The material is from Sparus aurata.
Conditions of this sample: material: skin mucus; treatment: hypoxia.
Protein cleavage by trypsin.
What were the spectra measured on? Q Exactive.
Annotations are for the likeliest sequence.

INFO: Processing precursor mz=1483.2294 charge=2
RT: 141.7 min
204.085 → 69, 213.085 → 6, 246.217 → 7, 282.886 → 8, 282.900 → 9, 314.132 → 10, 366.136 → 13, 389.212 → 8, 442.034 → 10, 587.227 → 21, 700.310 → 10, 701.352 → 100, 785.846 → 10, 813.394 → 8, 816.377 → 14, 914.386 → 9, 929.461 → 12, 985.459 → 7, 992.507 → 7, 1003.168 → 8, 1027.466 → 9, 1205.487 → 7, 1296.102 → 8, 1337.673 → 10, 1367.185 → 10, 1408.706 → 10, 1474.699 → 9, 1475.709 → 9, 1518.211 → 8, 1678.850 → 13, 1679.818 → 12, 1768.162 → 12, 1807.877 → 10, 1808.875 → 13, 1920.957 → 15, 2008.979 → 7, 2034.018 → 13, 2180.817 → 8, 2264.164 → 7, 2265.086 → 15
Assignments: internal-DP (213.085) | internal-PTD (314.132) | y3 (389.212) | internal-PTDSAD (587.227) | y6 (701.352) | y7 (816.377) | b9-H2O (914.386) | y8 (929.461) | b10-H2O (1027.466) | y12 (1337.673) | y26++ (1367.185) | y13 (1408.706) | precursor-NH3++ (1474.699) | y16 (1678.850) | y17 (1807.877) | y17 M+1 (1808.875) | y18 (1920.957) | b22 (2265.086)
Candidates: {"TMPTDSADLLLEAQAATGHIIDPTNNQK": "fairly high, 90%"}
Modifications: none | Calculated mass: 2964.4499 Da | Precursor error: -1.9 ppm | Matched intensity: 53% | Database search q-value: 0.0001 | From protein: Desmoplakin b (LOC115591463, A0A671W225) | Order taken from the database: T1-M2, P3-L10, A13-A15, T17-I20, P23-N25, N26-K28